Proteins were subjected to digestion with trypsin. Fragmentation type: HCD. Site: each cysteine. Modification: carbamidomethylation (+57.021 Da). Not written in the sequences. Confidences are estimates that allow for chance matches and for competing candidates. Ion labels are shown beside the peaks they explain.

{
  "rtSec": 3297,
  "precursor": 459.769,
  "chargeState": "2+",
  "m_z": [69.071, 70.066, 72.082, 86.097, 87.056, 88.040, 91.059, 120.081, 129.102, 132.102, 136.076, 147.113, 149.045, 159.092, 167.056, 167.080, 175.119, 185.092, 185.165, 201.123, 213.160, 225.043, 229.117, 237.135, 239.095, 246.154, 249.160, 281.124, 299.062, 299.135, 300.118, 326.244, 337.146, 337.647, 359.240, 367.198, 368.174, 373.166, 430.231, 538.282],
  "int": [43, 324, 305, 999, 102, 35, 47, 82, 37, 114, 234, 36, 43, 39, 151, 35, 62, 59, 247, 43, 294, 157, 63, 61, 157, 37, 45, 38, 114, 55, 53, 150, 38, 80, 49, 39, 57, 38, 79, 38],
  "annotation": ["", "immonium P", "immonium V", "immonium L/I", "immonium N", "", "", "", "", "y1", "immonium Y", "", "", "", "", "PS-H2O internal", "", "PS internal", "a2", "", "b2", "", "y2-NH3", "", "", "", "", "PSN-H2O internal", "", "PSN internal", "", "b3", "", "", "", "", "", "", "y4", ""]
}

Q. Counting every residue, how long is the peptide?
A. 8 residues.

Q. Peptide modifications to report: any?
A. No.

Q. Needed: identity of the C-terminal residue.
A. L/I, leucine or isoleucine.

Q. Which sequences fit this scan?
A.
  VLLYPSNI 95%

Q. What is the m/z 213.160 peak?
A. The peak at m/z 213.160 belongs to b2, i.e. the first 2 residues (VL), charge 1+.